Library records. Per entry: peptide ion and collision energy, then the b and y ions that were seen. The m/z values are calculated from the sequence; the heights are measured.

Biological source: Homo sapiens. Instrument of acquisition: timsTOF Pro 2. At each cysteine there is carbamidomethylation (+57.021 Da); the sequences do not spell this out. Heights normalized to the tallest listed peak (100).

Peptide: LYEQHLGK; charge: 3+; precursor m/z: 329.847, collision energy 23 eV
204.134=24 (y2+)
317.218=30 (y3+)
356.193=55 (y6++)
437.725=19 (y7++)
454.277=34 (y4+)
582.336=65 (y5+)
671.315=12 (b5+)
711.378=100 (y6+)

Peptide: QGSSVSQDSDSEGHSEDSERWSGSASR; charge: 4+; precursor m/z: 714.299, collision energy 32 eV
546.252=26 (b6+)
561.768=100 (y10++)
727.319=78 (y13++)
750.353=52 (y7+)
789.337=50 (b8+)
824.359=50 (y15++)
991.396=60 (b10+)
1033.426=41 (y19++)
1090.939=79 (y20++)
1189.474=56 (b22++)
1207.471=9 (b12+)

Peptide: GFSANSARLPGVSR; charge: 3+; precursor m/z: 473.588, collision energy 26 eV
428.262=5 (y8++)
471.778=33 (y9++)
515.294=83 (y5+)
528.799=57 (y10++)
564.318=100 (y11++)
607.834=68 (y12++)
628.378=10 (y6+)
791.379=31 (b8+)
904.464=20 (b9+)
1058.538=13 (b11+)

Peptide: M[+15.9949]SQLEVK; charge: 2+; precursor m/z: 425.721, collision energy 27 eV
363.133=45 (b3+)
375.224=74 (y3+)
476.217=48 (b4+)
488.308=100 (y4+)
605.260=40 (b5+)
616.366=36 (y5+)
703.398=50 (y6+)
704.328=21 (b6+)

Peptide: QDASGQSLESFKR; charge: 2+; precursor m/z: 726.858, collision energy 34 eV
402.162=89 (b4+)
450.282=100 (y3+)
459.183=40 (b5+)
537.314=24 (y4+)
587.242=61 (b6+)
666.357=62 (y5+)
674.274=83 (b7+)
779.441=57 (y6+)
787.358=49 (b8+)
866.473=67 (y7+)
916.401=46 (b9+)
994.532=94 (y8+)
1051.553=45 (y9+)
1209.622=27 (y11+)
1324.649=70 (y12+)

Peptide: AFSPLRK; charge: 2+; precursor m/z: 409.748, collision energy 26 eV
219.113=5 (b2+)
303.214=5 (y2+)
306.145=5 (b3+)
416.298=8 (y3+)
513.351=60 (y4+)
600.383=100 (y5+)
672.383=3 (b6+)
747.451=4 (y6+)

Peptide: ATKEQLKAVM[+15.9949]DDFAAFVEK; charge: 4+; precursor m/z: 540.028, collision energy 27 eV
406.221=51 (y7++)
430.230=44 (b4+)
522.292=33 (y4+)
558.288=49 (b5+)
593.329=24 (y5+)
616.321=71 (b11++)
664.366=11 (y6+)
673.835=64 (b12++)
799.467=54 (b7+)
811.435=100 (y7+)
926.462=60 (y8+)
969.573=10 (b9+)

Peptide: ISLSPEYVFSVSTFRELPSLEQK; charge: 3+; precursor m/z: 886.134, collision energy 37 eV
275.171=80 (y2+)
314.207=60 (b3+)
401.239=69 (b4+)
701.383=54 (y6+)
790.398=21 (b7+)
810.933=60 (y14++)
814.467=41 (y7+)
884.467=43 (y15++)
889.467=36 (b8+)
934.002=55 (y16++)
1015.533=35 (y17++)
1080.055=64 (y18++)
1128.581=100 (y19++)
1172.097=43 (y20++)
1228.639=51 (y21++)
1272.155=22 (y22++)
1309.667=17 (b12+)

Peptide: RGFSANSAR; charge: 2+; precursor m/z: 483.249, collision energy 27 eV
448.230=23 (b4+)
519.267=59 (b5+)
605.300=43 (y6+)
633.310=100 (b6+)
720.342=43 (b7+)
752.369=36 (y7+)
791.379=40 (b8+)
809.390=51 (y8+)

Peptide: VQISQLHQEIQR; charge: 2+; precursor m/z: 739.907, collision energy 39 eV
228.134=52 (b2+)
303.178=32 (y2+)
341.218=72 (b3+)
416.262=23 (y3+)
428.250=64 (b4+)
545.304=42 (y4+)
556.309=90 (b5+)
669.393=37 (b6+)
673.363=79 (y5+)
806.452=58 (b7+)
810.422=100 (y6+)
923.506=39 (y7+)
934.510=45 (b8+)
1051.564=19 (y8+)
1063.553=24 (b9+)
1138.596=76 (y9+)
1176.637=12 (b10+)
1251.680=45 (y10+)
1304.696=23 (b11+)
1379.739=32 (y11+)

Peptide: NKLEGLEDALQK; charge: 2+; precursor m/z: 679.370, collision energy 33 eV
485.272=22 (b4+)
574.320=54 (y5+)
703.362=45 (y6+)
784.420=47 (b7+)
873.468=8 (y8+)
1002.510=100 (y9+)
1083.568=8 (b10+)
1115.594=35 (y10+)

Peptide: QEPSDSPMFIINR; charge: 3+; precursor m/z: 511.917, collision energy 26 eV
258.108=48 (b2+)
289.162=66 (y2+)
402.246=47 (y3+)
515.330=65 (y4+)
557.220=43 (b5+)
638.821=79 (y11++)
644.252=68 (b6+)
662.398=100 (y5+)
741.305=31 (b7+)
793.439=16 (y6+)
872.345=28 (b8+)
890.492=23 (y7+)
1019.414=40 (b9+)
1132.498=13 (b10+)